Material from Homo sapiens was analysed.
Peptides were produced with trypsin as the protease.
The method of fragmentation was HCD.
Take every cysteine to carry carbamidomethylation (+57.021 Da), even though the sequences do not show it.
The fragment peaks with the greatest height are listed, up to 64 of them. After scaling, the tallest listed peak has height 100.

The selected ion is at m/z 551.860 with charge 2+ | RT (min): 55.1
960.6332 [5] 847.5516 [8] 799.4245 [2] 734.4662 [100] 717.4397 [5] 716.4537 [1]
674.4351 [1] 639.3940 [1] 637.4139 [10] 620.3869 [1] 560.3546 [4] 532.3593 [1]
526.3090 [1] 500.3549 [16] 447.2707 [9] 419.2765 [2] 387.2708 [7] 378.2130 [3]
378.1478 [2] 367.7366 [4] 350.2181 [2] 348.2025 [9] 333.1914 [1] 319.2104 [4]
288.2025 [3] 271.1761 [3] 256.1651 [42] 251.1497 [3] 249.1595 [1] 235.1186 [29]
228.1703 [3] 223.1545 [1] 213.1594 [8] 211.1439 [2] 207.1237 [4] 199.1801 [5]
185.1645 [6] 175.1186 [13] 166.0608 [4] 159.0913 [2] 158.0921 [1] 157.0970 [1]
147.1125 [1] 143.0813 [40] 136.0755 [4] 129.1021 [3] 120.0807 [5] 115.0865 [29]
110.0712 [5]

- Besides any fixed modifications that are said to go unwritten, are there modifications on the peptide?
  Yes, this peptide carries carbamylation on the N-terminus.

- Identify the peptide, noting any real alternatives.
  [Carbamyl]-VLIPHLVIR
Match probability: 99%
Not ruled out: none in contention

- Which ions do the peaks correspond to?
  y6 734.4662 | b2 256.1651 | b1 143.0813 | int. PH 235.1186 | a1 115.0865 | y4 500.3549 | y1 175.1186 | y5 637.4139 | int. PHLV 447.2707 | int. IPH 348.2025 | y7 847.5516 | int. LV 213.1594 | y3 387.2708 | int. LV-CO 185.1645 | y6-NH3 717.4397 | imm H 110.0712 | y8 960.6332 | int. PHLVI 560.3546 | int. PH-CO 207.1237 | y5^2+ 319.2104 | y6^2+ 367.7366 | int. HL 251.1497 | y2 288.2025 | a2 228.1703 | y2-NH3 271.1761 | int. HLV 350.2181 | int. IP 211.1439 | y5-NH3 620.3869 | y1-NH3 158.0921 | int. HL-CO 223.1545

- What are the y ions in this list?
  y1, y2, y3, y4, y5, y6, y7 and y8.

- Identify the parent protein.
  Serine-protein kinase ATM (ATM, Q13315), residues 1254 to 1262.